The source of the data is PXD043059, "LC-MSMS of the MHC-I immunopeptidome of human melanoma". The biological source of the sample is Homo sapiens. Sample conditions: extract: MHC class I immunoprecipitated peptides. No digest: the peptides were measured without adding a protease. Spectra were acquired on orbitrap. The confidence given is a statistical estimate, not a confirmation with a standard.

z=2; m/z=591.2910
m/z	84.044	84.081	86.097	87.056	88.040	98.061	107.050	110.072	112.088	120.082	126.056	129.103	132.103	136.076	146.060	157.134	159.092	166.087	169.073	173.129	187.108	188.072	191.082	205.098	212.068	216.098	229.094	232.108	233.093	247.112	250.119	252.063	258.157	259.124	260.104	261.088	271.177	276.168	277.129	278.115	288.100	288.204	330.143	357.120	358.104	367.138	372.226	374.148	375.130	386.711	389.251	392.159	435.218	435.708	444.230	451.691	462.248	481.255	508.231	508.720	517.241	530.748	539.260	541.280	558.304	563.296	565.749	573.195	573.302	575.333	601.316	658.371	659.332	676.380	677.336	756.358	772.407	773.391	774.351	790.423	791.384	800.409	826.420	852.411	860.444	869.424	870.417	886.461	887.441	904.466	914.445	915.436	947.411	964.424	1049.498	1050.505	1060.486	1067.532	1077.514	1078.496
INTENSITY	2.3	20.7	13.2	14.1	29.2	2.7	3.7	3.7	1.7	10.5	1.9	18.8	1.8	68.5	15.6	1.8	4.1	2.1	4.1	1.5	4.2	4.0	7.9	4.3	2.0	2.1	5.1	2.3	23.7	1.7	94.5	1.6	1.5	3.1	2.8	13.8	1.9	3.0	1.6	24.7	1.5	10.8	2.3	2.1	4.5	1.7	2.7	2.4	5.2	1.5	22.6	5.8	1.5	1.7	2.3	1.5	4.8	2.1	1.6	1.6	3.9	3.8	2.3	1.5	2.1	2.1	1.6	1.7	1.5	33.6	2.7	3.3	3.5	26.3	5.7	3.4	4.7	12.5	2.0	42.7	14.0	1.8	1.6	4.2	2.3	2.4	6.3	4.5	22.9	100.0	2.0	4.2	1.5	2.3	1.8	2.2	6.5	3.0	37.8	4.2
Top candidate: NYNNTWTRL
Estimated confidence: firm, 99%
Other possibilities: none close
Modifications: none; Formula: C52H76N16O16; Theoretical neutral mass: 1180.5625 Da; Mass error: +4.2 ppm; Matched intensity: 63%; Bonds covered: 8 of 8; Protein's organism: Homo sapiens; Observed mass: 1180.567 Da; Residues the ladder does not order: none
Fragment ions: 904.466 [y7], 250.119 [a2], 136.076 [immonium Y], 790.423 [y6], 575.333 [y4], 676.380 [y5], 278.115 [b2], 887.441 [y7-NH3], 389.251 [y3], 87.056 [a1], 261.088 [b2-NH3], 86.097 [immonium L/I], 773.391 [y6-NH3], 288.204 [y2], 392.159 [b3], 375.130 [b3-NH3], 229.094 [internal-NN], 772.407 [y6-H2O], 886.461 [y7-H2O], 159.092 [immonium W], 658.371 [y5-H2O], 1067.532 [y8], 260.104 [b2-H2O], 372.226 [y3-NH3], 374.148 [b3-H2O], 330.143 [internal-NNT], 1050.505 [y8-NH3], 216.098 [internal-NT], 558.304 [y4-NH3], 271.177 [y2-NH3], 132.103 [y1], 112.088 [immonium R-NH3], 386.711 [y6-H2O^2], 258.157 [internal-TR]